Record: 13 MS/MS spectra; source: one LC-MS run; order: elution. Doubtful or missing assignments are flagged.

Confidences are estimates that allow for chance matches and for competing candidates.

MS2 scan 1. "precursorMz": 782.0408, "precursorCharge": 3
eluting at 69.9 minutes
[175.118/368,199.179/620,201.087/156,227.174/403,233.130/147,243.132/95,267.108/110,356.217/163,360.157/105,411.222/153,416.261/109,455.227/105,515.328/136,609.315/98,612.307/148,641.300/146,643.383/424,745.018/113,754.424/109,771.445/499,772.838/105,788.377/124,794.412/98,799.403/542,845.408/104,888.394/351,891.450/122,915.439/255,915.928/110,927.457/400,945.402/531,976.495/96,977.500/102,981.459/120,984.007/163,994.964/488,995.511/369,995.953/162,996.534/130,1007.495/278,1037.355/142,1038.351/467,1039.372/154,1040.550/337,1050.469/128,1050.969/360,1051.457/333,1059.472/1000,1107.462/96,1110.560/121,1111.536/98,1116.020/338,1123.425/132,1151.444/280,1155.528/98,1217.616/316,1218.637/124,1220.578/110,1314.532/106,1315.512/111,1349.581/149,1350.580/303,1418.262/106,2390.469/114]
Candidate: IIEVNGENVEDDSHQQVIQR, carrying a sodium ion in place of a proton (+21.982 Da) at an undetermined site
How sure: good
Explained peaks:
175.118 → y_1
199.179 → a_2
227.174 → b_2
243.132 → internal-IE
356.217 → b_3
416.261 → y_3
515.328 → y_4
643.383 → y_5
754.424 → y_6-NH3
771.445 → y_6
888.394 → y_15 2+
1050.469 → y_18-H2O 2+
1059.472 → y_18 2+
1110.560 → y_9
1116.020 → y_19 2+
1349.581 → b_12

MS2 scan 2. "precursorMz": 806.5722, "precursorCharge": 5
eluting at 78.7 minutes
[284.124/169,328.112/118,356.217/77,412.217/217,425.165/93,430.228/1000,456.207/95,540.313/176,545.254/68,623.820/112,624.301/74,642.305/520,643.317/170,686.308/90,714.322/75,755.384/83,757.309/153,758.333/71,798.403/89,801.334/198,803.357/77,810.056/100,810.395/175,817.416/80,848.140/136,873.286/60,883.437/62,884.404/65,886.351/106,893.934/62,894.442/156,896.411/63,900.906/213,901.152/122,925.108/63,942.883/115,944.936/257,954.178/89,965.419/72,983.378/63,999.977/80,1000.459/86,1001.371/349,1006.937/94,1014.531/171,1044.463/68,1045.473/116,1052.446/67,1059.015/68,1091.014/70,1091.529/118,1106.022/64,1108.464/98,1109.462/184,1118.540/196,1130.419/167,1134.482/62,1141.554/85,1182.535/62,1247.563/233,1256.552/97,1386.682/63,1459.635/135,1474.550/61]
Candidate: KPDDWDEN[Deamidated]EKIDDPADKKPEDWDKPEHIPDPDAK
How sure: firm
Modifications: deamidation on N8; Elemental formula: C176H258N44O65; Monoisotopic mass: 4027.8236 Da; Precursor mass error: +0.3 ppm; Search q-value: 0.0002
Explained peaks:
284.124 → internal-DPA
328.112 → internal-PDD
412.217 → y_4-H2O
425.165 → internal-PDPD
430.228 → y_4
456.207 → b_4
540.313 → internal-PADKK
545.254 → y_5
623.820 → y_11 2+
624.301 → y_6-H2O
642.305 → y_6
686.308 → b_11 2+
714.322 → b_18 3+
755.384 → y_7
757.309 → b_6
801.334 → b_13 2+
810.056 → y_21 3+
810.395 → y_21 3+ 13C
886.351 → b_7
896.411 → y_15 2+
942.883 → b_16 2+
944.936 → y_16 2+
983.378 → b_8-H2O
999.977 → y_17-H2O 2+
1000.459 → y_17-NH3 2+
1001.371 → b_8
1006.937 → b_17 2+
1118.540 → y_10
1130.419 → b_9

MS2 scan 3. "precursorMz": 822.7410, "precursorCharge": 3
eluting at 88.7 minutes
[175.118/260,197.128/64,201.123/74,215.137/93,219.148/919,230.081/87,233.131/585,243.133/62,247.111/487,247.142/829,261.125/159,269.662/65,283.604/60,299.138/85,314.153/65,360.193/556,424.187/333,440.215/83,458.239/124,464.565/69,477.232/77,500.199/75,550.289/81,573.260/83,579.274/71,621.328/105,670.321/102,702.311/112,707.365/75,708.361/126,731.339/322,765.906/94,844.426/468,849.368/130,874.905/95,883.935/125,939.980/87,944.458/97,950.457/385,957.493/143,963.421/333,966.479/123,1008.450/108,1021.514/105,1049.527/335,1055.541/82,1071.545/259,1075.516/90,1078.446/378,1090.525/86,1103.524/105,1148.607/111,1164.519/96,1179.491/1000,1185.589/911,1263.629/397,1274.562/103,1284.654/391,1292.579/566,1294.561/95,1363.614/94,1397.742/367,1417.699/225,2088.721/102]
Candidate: M[Oxidation]IYYITGESKDVVQNSAFVER picked at isotope +1
How sure: firm
Modifications: oxidation on M1; Elemental formula: C109H169N27O36S; Monoisotopic mass: 2464.1944 Da; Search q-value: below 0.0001
Explained peaks:
175.118 → y_1
197.128 → b_2-CH4SO
233.131 → a_2
261.125 → b_2
424.187 → b_3
440.215 → internal-IYY
550.289 → y_4
621.328 → y_5
708.361 → y_6
874.905 → y_16-NH3 2+
939.980 → y_17 2+
950.457 → y_8
1021.514 → y_18 2+
1049.527 → y_9
1148.607 → y_10
1263.629 → y_11

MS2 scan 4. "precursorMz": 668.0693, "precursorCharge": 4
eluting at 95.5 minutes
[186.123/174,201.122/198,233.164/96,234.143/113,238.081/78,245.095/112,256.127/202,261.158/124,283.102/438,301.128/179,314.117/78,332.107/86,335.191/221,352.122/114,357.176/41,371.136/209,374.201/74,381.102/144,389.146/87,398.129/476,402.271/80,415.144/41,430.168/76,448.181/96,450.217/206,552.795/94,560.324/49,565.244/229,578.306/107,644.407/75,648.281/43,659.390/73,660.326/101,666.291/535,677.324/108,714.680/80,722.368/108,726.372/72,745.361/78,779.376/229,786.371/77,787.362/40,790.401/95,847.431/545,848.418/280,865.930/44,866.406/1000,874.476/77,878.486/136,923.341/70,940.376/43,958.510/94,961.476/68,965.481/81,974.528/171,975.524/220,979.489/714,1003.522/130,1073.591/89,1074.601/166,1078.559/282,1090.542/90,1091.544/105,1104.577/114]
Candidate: EGNDLYHEM[Oxidation]ITSK[Carbamidomethyl]VISLTDDTSK
How sure: fair
Explained peaks:
201.122 → internal-IS
234.143 → y_2
283.102 → b_3-H2O
301.128 → internal-YH
332.107 → internal-TDD
335.191 → y_3
374.201 → internal-TSK[Carbamidomethyl]
398.129 → b_4-H2O
430.168 → internal-YHE
450.217 → y_4
565.244 → y_5
648.281 → y_6-H2O
666.291 → y_6
726.372 → y_13 2+
779.376 → y_7
847.431 → y_15-H2O 2+
866.406 → y_8
940.376 → b_8-H2O
961.476 → y_9-H2O
979.489 → y_9
1078.559 → y_10

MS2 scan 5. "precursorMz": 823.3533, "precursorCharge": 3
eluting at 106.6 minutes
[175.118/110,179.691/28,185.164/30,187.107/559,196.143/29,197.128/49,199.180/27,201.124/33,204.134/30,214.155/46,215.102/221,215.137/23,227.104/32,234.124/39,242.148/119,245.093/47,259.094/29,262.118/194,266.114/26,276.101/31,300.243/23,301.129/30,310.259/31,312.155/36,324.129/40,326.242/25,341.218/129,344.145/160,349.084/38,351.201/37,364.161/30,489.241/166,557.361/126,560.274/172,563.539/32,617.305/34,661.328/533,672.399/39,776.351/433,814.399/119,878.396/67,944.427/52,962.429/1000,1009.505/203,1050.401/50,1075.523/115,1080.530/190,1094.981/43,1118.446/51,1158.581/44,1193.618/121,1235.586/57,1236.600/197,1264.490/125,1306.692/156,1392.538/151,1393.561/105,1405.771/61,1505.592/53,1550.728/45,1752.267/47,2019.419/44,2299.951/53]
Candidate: DVEADGEHYTM[Oxidation]QIWDTAGQER picked at isotope +1
How sure: firm
Modifications: oxidation on M11; Elemental formula: C103H151N29O40S; Monoisotopic mass: 2466.0394 Da; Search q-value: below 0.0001
Explained peaks:
175.118 → y_1
187.107 → a_2
214.155 → internal-QI-CO
215.102 → b_2
242.148 → internal-QI
276.101 → internal-M[Oxidation]Q
301.129 → internal-HY
324.129 → internal-GEH
344.145 → b_3
489.241 → y_4
560.274 → y_5
661.328 → y_6
776.351 → y_7
944.427 → y_8-H2O
962.429 → y_8
1075.523 → y_9
1264.490 → b_11
1392.538 → b_12
1550.728 → y_13-CH4SO

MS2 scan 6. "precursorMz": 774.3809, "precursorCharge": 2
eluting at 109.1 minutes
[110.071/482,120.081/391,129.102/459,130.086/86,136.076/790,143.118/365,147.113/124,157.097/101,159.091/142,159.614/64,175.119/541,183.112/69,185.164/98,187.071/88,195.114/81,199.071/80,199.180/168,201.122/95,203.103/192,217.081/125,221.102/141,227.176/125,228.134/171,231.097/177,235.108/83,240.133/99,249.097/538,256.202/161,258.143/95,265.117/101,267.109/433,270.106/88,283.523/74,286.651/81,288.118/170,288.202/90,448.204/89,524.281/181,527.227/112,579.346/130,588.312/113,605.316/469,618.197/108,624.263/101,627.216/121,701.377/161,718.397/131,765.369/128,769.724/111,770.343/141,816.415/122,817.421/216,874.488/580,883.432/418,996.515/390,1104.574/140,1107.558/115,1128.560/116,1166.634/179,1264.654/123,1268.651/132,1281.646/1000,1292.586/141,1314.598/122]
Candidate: EHN[Deamidated]GLLLMDTTFR
How sure: good
Modifications: deamidation on N3; Elemental formula: C67H106N18O22S; Monoisotopic mass: 1546.7450 Da; Precursor mass error: +1.5 ppm
Explained peaks:
110.071 → H immonium
120.081 → F immonium
175.119 → y_1
249.097 → b_2-H2O
267.109 → b_2
524.281 → y_4
765.369 → precursor-H2O 2+
770.343 → y_6
883.432 → y_7
996.515 → y_8
1281.646 → y_11

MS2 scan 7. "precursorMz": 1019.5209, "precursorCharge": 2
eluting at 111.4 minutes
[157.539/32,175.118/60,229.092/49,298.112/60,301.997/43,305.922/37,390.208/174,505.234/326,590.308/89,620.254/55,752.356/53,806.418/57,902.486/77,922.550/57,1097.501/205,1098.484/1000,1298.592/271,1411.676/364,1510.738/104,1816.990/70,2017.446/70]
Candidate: LVNNSVITVPAYFN[Deamidated]DSQR
How sure: good
Modifications: deamidation on N14; Elemental formula: C90H140N24O30; Monoisotopic mass: 2037.0167 Da; Precursor mass error: +5.2 ppm; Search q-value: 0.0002
Explained peaks:
175.118 → y_1
229.092 → internal-NN
390.208 → y_3
505.234 → y_4
620.254 → y_5
1098.484 → y_9
1298.592 → y_11
1411.676 → y_12
1510.738 → y_13

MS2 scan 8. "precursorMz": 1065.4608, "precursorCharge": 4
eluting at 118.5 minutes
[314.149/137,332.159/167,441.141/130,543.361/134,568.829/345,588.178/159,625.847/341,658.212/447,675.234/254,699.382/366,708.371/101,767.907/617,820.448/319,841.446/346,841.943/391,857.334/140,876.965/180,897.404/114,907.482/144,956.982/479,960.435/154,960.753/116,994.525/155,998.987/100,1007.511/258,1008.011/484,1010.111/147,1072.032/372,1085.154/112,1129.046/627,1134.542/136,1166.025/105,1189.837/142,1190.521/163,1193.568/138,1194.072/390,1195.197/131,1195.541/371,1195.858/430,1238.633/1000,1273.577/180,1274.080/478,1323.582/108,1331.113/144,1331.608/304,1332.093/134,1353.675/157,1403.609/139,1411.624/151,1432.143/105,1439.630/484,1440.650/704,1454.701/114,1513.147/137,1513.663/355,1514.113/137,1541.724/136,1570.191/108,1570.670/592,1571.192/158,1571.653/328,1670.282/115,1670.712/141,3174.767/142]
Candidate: GAGMDNEPFSIN[Deamidated]FGC[Carbamidomethyl]DC[Carbamidomethyl]ENETC[Carbamidomethyl]AFHFNPRPNEGVVIR
How sure: fair
Not ruled out: GAGMDNEPFSINFGC[Carbamidomethyl]DC[Carbamidomethyl]ENETC[Carbamidomethyl]AFHFNPRPNEGVVIR picked at isotope +1 - speculative
A deamidated peptide is hard to tell from a heavier isotope of the unmodified one.
Explained peaks, taking the likeliest candidate:
314.149 → internal-PFS-H2O
332.159 → internal-PFS
543.361 → y_5
568.829 → y_10 2+
625.847 → y_11 2+
658.212 → b_7-NH3
675.234 → b_7
699.382 → y_12 2+
767.907 → y_13 2+
841.446 → y_14 2+
841.943 → y_14 2+ 13C
876.965 → y_15 2+
956.982 → y_16 2+
998.987 → y_17-NH3 2+
1007.511 → y_17 2+
1008.011 → y_17 2+ 13C
1072.032 → y_18 2+
1085.154 → y_27 3+
1129.046 → y_19 2+
1193.568 → y_20 2+
1195.541 → y_30 3+
1273.577 → y_21 2+
1274.080 → y_21 2+ 13C
1331.113 → y_22 2+
1331.608 → y_22 2+ 13C
1439.630 → y_24 2+
1513.147 → y_25 2+
1570.670 → y_26 2+
1670.712 → y_28 2+

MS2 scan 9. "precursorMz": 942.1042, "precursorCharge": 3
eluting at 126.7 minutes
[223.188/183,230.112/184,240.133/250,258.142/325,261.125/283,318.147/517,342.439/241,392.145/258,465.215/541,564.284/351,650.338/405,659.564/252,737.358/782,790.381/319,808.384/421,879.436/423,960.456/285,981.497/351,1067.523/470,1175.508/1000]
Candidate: EKLC[Carbamidomethyl]YVALDFEQEMSTAASSSSLEK picked at isotope +1
How sure: tentative
Not ruled out: EKLC[Carbamidomethyl]YVALDFEQ[Deamidated]EMSTAASSSSLEK - speculative
A deamidated peptide is hard to tell from a heavier isotope of the unmodified one.
Explained peaks, taking the likeliest candidate:
230.112 → internal-AAS
240.133 → b_2-H2O
258.142 → b_2
392.145 → internal-DFE
650.338 → y_6
737.358 → y_7
790.381 → y_8-H2O
808.384 → y_8
879.436 → y_9
1067.523 → y_11

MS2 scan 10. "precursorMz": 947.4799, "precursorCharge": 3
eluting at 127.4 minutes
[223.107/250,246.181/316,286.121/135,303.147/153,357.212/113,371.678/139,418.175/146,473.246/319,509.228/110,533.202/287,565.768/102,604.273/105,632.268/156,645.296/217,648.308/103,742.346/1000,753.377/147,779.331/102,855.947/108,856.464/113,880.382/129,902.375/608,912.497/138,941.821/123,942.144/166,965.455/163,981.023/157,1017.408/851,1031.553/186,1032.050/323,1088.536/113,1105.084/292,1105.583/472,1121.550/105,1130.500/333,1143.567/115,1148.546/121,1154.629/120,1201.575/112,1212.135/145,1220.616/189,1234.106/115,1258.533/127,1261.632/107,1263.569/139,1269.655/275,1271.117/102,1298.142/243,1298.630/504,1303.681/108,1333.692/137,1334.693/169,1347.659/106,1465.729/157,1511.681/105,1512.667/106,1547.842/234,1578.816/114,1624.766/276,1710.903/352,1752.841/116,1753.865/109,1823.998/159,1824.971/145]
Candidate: C[Propionamide]KDDVFTHLYTLIVRPDNTYEVK
How sure: fair
Explained peaks:
246.181 → y_2
286.121 → b_2-NH3
303.147 → b_2
357.212 → y_3-H2O
418.175 → b_3
509.228 → b_8 2+
533.202 → b_4
565.768 → b_9 2+
604.273 → a_5
632.268 → b_5
753.377 → y_6
779.331 → b_6
855.947 → y_14 2+
880.382 → b_7
912.497 → y_15 2+
941.821 → precursor-NH3 3+
965.455 → y_8
981.023 → y_16 2+
1031.553 → y_17 2+
1032.050 → y_17 2+ 13C
1105.084 → y_18 2+
1105.583 → y_18 2+ 13C
1121.550 → y_9
1143.567 → b_19-NH3 2+
1154.629 → y_19 2+
1212.135 → y_20 2+
1220.616 → y_10
1269.655 → y_21 2+
1298.142 → b_21 2+
1333.692 → y_11
1334.693 → y_11 13C
1347.659 → b_22 2+
1547.842 → y_13
1710.903 → y_14
1823.998 → y_15

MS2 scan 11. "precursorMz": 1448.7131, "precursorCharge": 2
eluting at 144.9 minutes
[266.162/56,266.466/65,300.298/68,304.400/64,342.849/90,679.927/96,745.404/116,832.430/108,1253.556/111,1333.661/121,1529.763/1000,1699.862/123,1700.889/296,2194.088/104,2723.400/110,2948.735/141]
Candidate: LLSQEEGEFYGIPVSDDLASDIQEIK picked at isotope +1
How sure: tentative
Explained peaks:
745.404 → y_6
832.430 → y_7
1253.556 → b_11
1333.661 → y_12
1529.763 → y_14
1699.862 → y_16

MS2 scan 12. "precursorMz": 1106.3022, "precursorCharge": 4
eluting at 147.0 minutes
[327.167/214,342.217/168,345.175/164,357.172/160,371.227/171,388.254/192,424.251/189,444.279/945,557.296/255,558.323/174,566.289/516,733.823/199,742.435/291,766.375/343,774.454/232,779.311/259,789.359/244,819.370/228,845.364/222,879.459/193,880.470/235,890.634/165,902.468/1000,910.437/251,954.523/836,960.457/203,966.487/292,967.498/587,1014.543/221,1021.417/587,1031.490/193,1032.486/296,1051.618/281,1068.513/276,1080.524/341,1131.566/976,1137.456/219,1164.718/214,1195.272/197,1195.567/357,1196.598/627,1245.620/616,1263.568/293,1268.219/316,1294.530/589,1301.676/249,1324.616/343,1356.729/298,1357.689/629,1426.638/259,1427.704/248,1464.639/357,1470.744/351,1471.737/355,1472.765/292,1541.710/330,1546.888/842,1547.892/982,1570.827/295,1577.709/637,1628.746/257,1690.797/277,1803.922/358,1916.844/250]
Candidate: GLLSADPDC[Carbamidomethyl]KYDELIEINLSELEPHVNGPFTPDLANPISK picked at isotope +1
How sure: good
Modifications: carbamidomethylation on C9; Elemental formula: C196H306N48O66S; Monoisotopic mass: 4420.1784 Da; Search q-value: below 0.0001
Explained peaks:
371.227 → b_4
424.251 → b_5-H2O
444.279 → y_4
557.296 → b_6
558.323 → y_5
742.435 → y_7
789.359 → b_14 2+
902.468 → y_17 2+
910.437 → b_16 2+
954.523 → y_9
1014.543 → y_19-H2O 2+
1080.524 → b_19 2+
1131.566 → y_21 2+
1301.676 → y_24 2+
1356.729 → y_13
1357.689 → y_25-NH3 2+
1464.639 → b_13
1470.744 → y_14
1471.737 → y_14 13C
1577.709 → b_14
1690.797 → b_15
1803.922 → y_17

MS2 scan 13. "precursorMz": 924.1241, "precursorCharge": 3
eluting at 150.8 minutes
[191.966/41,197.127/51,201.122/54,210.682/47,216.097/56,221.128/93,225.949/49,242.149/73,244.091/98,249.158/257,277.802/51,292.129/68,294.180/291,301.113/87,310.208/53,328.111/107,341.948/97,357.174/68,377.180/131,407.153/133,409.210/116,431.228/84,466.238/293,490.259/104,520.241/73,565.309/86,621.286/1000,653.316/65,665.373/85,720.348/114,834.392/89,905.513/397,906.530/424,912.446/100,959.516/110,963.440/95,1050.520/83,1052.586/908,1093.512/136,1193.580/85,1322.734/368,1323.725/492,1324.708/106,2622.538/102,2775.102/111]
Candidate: TFQLLDQIIYQDVVMQ[Deamidated]NVPDDFK
How sure: fair
Not ruled out: TFQLLDQIIYQDVVMQN[Deamidated]VPDDFK - speculative
Explained peaks, taking the likeliest candidate:
221.128 → a_2
294.180 → y_2
328.111 → internal-PDD
357.174 → internal-LDQ
377.180 → b_3
407.153 → internal-YQD
409.210 → y_3
490.259 → b_4
520.241 → internal-IYQD
621.286 → y_5
720.348 → y_6
834.392 → y_7
959.516 → b_8
963.440 → y_8

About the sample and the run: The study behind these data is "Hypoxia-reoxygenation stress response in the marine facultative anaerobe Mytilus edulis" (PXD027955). Sampled organism(s): Mytilus edulis. Sample conditions: material: digestive gland mitochondria; extract: phosphoprotein enrichment; treatment: hypoxia-reoxygenation (10 min anoxia, 15 min reoxygenation). Proteins were digested with trypsin. These spectra were measured on Q Exactive.